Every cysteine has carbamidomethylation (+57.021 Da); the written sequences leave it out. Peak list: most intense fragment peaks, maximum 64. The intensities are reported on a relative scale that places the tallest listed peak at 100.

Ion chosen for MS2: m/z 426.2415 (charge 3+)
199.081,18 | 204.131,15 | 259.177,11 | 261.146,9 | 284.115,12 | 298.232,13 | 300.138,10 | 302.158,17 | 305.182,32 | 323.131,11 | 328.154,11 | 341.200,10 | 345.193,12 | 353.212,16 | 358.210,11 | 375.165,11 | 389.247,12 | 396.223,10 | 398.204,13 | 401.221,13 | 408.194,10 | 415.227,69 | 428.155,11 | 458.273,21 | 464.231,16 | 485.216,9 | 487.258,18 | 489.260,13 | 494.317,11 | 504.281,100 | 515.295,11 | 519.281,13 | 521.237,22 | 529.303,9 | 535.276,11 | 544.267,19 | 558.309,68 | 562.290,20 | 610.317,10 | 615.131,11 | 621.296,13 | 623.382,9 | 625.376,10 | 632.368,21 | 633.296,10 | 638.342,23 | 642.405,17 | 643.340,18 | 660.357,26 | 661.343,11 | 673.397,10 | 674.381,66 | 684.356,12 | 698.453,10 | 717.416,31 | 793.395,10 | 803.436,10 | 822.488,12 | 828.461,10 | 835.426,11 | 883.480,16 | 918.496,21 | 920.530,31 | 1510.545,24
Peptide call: MKVPFGIAQTGK - 0.99
Molecular formula: C58H97N15O15S | Mass error: +1.4 ppm | Explained intensity: 34% | Bond coverage: 6 of 11 | Source protein: Glycine--tRNA ligase (glyQS, A0A1M5RV21) | Residues: 236-247 | Taxon: Flavobacterium johnsoniae | Measured neutral mass: 1275.703 Da | Residues the ladder does not order: M1-V3, P4-F5, A8-Q9, G11-K12
What each peak is:
m/z 204.131: y2
m/z 305.182: y3
m/z 341.200: b3-H2O
m/z 401.221: VPFG internal
m/z 415.227: y4-H2O
m/z 487.258: y5-NH3
m/z 504.281: y5
m/z 643.340: b6-NH3
m/z 660.357: b6
m/z 674.381: y7
m/z 803.436: y8-H2O
m/z 918.496: y9

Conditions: The sample was obtained from Flavobacterium johnsoniae. Enzyme: trypsin. What were the spectra measured on? timsTOF Pro.